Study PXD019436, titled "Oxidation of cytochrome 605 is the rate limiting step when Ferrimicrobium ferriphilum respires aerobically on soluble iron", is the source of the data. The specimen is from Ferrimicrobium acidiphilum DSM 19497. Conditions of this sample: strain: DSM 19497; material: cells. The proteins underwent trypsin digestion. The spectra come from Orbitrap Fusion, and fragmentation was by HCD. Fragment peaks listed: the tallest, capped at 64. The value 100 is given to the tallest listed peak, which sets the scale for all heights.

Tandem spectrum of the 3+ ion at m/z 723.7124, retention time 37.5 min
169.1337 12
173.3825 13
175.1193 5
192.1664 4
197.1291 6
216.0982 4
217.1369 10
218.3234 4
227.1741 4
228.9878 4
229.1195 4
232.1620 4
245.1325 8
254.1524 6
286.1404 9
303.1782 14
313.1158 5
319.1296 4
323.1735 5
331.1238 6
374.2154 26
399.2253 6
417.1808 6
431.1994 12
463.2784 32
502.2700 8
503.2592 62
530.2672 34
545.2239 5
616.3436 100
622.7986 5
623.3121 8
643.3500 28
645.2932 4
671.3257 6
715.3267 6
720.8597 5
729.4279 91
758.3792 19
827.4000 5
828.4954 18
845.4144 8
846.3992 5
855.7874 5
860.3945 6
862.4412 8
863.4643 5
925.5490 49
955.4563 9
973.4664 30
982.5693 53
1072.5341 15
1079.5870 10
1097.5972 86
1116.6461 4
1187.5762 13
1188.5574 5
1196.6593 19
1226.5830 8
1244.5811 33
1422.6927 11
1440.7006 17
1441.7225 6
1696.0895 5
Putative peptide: IMGEVIDSQVDGPVLIEAGAR (prob. 0.99)
Modifications: none | Monoisotopic mass: 2168.1147 Da | Precursor error: +0.3 ppm | Intensity explained: 86% | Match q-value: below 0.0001 | Protein match: Glucose-1-phosphate thymidylyltransferase (rmlA, A0A0D8FY68) | Protein positions: 244-264 | Protein's organism: Ferrimicrobium acidiphilum | Termini: one end was not made by the enzyme | Residues the ladder does not order: I1-M2, G3-E4, G19-A20
Fragment assignments:
ion	m/z
internal PV-CO	169.1337
y1	175.1193
internal PV	197.1291
internal SQ	216.0982
a2	217.1369
internal LI	227.1741
internal EV	229.1195
b2	245.1325
internal GPV	254.1524
internal GEV	286.1404
y3	303.1782
internal DSQ-H2O	313.1158
internal DSQ	331.1238
y4	374.2154
internal GEVI	399.2253
internal MGEV	417.1808
b4	431.1994
y9(2+)	463.2784
a5	502.2700
y5	503.2592
b5	530.2672
y6	616.3436
b6	643.3500
y7	729.4279
b7	758.3792
b8-H2O	827.4000
y8	828.4954
b8	845.4144
y9	925.5490
b9-H2O	955.4563
b9	973.4664
y10	982.5693
b10	1072.5341
y11-H2O	1079.5870
y11	1097.5972
y12	1196.6593
b12-H2O	1226.5830
b12	1244.5811
b14-H2O	1422.6927
b14	1440.7006